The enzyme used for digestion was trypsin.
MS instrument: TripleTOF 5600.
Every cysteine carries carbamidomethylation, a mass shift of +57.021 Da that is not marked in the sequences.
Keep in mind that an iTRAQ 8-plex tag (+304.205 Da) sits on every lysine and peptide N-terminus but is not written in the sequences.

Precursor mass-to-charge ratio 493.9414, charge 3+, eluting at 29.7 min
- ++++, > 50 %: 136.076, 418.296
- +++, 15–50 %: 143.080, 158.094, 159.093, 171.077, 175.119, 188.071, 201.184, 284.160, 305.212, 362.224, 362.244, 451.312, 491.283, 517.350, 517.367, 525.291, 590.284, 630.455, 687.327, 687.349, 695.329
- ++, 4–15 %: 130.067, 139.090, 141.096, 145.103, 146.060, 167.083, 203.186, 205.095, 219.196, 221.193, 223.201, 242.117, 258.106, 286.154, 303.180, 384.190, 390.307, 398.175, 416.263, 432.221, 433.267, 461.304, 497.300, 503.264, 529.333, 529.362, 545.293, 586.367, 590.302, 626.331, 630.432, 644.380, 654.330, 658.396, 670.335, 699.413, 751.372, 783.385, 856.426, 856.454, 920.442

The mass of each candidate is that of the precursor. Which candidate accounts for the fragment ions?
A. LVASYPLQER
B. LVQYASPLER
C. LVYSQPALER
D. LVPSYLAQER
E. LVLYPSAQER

E; LVLYPSAQER. Tally of matched b and y ions: 4 for A, 3 for B, 3 for C, 5 for D and 8 for E.

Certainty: 0.98
Ions assigned: 136.076 is imm. Y | 158.094 is y1-NH3 | 175.119 is y1 | 286.154 is y2-H2O | 305.212 is cleaved tag | 384.190 is internal PSAQ | 390.307 is a1 | 418.296 is b1 | 432.221 is y3 | 503.264 is y4 | 517.367 is b2 | 590.284 is y5 | 630.455 is b3 | 687.349 is y6